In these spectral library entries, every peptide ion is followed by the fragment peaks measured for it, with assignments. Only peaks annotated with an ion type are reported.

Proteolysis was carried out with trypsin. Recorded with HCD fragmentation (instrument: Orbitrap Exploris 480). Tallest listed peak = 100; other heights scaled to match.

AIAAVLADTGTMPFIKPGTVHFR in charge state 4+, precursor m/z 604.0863
104.054=21 "Imm-M"
120.082=5 "Imm-F"
143.083=7 "internal AA"
143.119=9 "internal AV-CO"
157.135=81 "a2"
159.078=5 "internal TG"
171.114=6 "internal AV"
185.130=51 "b2"
185.164=15 "internal VL-CO"
213.161=10 "internal VL"
217.136=9 "internal PF-CO"
242.152=24 "internal AAV"
242.188=7 "internal IK"
245.130=26 "internal PF"
256.167=30 "b3"
260.126=5 "internal TGT"
284.199=7 "internal AVL"
299.210=6 "a4"
327.203=22 "b4"
355.238=10 "internal IAAV"
358.216=12 "internal PFI"
398.281=8 "a5"
407.222=6 "y7++"
426.274=17 "b5"
433.586=21 "y11+++"
471.272=12 "y8++"
486.311=8 "internal PFIK"
527.813=7 "y9++"
558.313=5 "y4"
649.875=82 "y11++"
715.394=11 "y12++"
715.898=14 "y12++ M+1"
765.922=7 "y13++"
766.421=10 "y13++ M+1"
794.430=21 "y14++"
813.442=100 "y7"
844.959=21 "y15++"
893.472=10 "y16-H2O++"
902.471=24 "y16++"
928.990=9 "y17-H2O++"
937.991=31 "y17++"
941.536=24 "y8"
1054.611=11 "y9"
1298.746=27 "y11"
Chance of being right: 99%

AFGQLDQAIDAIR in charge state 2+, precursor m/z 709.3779
101.072=36 "Imm-Q"
120.082=100 "Imm-F"
175.120=56 "y1"
191.119=69 "a2"
219.114=58 "b2"
359.244=28 "y3"
474.271=32 "y4"
587.351=46 "y5"
658.393=66 "y6"
786.447=70 "y7"
901.477=85 "y8"
1014.563=95 "y9"
1199.662=39 "y11"
Chance of being right: 99%

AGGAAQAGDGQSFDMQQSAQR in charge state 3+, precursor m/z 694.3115
101.072=33 "a2"
104.053=72 "Imm-M"
120.081=75 "Imm-F"
175.120=32 "y1"
186.088=34 "b3"
229.130=19 "a4"
257.127=35 "b4"
286.152=19 "y2-NH3"
303.178=19 "y2"
328.164=32 "b5"
350.138=13 "internal SFD"
374.217=21 "y3"
456.219=20 "b6"
461.248=92 "y4"
527.261=31 "b7"
589.307=100 "y5"
700.337=32 "y6-NH3"
717.369=77 "y6"
848.414=60 "y7"
884.398=23 "b11"
946.420=16 "y8-NH3"
953.409=17 "b12-H2O"
963.436=89 "y8"
971.418=16 "b12"
1110.522=23 "y9"
1197.538=27 "y10"
1233.517=20 "b14"
Chance of being right: 99%